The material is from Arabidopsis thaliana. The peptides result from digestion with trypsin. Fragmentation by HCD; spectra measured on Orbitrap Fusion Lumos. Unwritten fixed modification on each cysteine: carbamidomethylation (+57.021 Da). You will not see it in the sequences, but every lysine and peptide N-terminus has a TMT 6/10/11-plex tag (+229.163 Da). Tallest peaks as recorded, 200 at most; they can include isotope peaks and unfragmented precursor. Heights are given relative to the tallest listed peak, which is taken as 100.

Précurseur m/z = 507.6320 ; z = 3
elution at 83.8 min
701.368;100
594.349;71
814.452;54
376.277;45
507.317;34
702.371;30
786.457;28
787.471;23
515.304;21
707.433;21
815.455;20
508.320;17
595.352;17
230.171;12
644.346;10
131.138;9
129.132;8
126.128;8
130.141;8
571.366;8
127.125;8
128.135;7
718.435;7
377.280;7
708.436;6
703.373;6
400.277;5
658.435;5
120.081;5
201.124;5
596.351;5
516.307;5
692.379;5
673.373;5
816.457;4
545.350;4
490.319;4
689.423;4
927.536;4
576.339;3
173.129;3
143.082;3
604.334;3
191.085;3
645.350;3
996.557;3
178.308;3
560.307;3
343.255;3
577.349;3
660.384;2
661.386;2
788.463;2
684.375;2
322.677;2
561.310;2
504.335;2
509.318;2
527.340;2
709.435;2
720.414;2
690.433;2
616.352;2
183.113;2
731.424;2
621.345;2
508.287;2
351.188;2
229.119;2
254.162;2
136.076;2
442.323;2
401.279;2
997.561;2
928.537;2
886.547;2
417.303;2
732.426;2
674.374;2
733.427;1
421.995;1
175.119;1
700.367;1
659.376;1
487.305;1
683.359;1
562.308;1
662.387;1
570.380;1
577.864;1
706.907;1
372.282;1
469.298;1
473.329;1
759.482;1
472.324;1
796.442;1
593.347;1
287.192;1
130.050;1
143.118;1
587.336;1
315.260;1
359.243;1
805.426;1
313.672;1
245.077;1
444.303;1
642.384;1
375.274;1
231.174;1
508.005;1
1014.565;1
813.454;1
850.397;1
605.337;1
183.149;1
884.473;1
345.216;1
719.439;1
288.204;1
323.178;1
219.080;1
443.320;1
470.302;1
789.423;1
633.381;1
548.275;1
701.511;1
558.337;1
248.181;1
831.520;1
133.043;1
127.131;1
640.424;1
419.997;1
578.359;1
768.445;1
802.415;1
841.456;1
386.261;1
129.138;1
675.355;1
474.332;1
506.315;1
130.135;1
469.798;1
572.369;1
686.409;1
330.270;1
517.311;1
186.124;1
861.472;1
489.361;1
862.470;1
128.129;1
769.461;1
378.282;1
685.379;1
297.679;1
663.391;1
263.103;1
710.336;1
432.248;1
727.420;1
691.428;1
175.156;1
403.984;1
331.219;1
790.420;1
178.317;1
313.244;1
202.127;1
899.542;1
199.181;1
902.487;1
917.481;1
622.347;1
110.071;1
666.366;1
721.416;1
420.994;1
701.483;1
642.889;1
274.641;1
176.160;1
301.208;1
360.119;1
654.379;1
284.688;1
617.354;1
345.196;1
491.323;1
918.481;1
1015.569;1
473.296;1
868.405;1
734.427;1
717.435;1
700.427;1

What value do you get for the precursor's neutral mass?
By the relation M = (m/z − 1.00728) × 3, M is 1519.874 Da.

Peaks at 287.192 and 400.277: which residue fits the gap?
Observed 113.085, residue mass 113.084, matched to leucine or isoleucine (L/I).

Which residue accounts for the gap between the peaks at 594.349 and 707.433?
The two peaks differ by 113.084; this matches leucine or isoleucine (L/I), residue mass 113.084.

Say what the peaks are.
* 376.277 = y1
* 254.162 = y2²⁺
* 594.349 = y3
* 297.679 = y3²⁺
* 707.433 = y4
* 287.192 = b1
* 400.277 = b2
* 515.304 = b3
* 644.346 = b4
* 701.368 = b5
* 814.452 = b6
* 927.536 = b7
* 1014.565 = b8
* 576.339 = y3-H2O
* 689.423 = y4-H2O
* 345.216 = y4-H2O²⁺
* 683.359 = b5-H2O
* 796.442 = b6-H2O
* 996.557 = b8-H2O
* 372.282 = a2
* 487.305 = a3
* 616.352 = a4
* 673.373 = a5
* 786.457 = a6
* 899.542 = a7
* 173.129 = int(LS-CO)
* 183.113 = int(LS-H2O)
* 191.085 = int(SM-CO)
* 201.124 = int(LS)
* 219.080 = int(SM)
* 229.119 = int(LD)
* 245.077 = int(DE)
* 230.171 = tag ion
* 126.128 = reporter
* 127.125 = reporter
* 127.131 = reporter
* 128.129 = reporter
* 128.135 = reporter
* 129.132 = reporter
* 129.138 = reporter
* 130.135 = reporter
* 130.141 = reporter
* 131.138 = reporter
* 202.127 = int(LS) 13C
* 231.174 = tag ion 13C
* 377.280 = y1 13C
* 378.282 = y1 13C2
* 401.279 = b2 13C
* 516.307 = b3 13C
* 517.311 = b3 13C2
* 595.352 = y3 13C
* 596.351 = y3 13C2
* 617.354 = a4 13C
* 645.350 = b4 13C
* 674.374 = a5 13C
* 702.371 = b5 13C
* 703.373 = b5 13C2
* 708.436 = y4 13C
* 709.435 = y4 13C2
* 815.455 = b6 13C
* 816.457 = b6 13C2
* 928.537 = b7 13C
* 997.561 = b8-H2O 13C
* 1015.569 = b8 13C

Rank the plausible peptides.
GLDEGILSMK [confident]